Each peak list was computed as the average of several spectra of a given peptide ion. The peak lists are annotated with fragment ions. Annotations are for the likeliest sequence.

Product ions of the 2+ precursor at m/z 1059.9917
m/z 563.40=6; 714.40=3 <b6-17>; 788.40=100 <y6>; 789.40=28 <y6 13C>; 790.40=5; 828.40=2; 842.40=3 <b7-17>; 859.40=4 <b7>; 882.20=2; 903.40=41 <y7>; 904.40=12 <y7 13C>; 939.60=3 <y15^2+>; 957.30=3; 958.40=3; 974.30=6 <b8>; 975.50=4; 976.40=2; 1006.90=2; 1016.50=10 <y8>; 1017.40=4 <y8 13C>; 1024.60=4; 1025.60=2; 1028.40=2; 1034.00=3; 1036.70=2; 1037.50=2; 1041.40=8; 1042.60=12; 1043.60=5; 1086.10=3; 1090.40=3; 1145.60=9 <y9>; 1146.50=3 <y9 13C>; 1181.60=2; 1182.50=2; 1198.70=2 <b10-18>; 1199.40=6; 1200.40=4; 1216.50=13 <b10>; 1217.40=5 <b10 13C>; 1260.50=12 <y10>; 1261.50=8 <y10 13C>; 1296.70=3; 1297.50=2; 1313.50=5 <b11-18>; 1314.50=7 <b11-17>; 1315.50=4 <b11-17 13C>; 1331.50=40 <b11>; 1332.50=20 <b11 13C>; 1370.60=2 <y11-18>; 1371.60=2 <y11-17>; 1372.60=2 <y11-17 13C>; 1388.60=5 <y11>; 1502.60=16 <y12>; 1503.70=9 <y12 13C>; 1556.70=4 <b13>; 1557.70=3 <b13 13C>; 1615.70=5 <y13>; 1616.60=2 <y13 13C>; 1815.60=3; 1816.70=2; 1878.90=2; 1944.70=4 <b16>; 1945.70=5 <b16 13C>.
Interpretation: IQDFLNQDELDPQC(+57.02)VER, confident, 99%
PTMs: carbamidomethylation on C14 | Molecular formula: C89H139N25O33S | Theoretical neutral mass: 2117.9688 Da | Explained intensity: 80% | Backbone bonds with an ion: 11 of 16 | Taxon: Rattus norvegicus

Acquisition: The sample derives from Rattus norvegicus. How were the ions fragmented? By CID. Fragment m/z values are accurate only to about 0.5.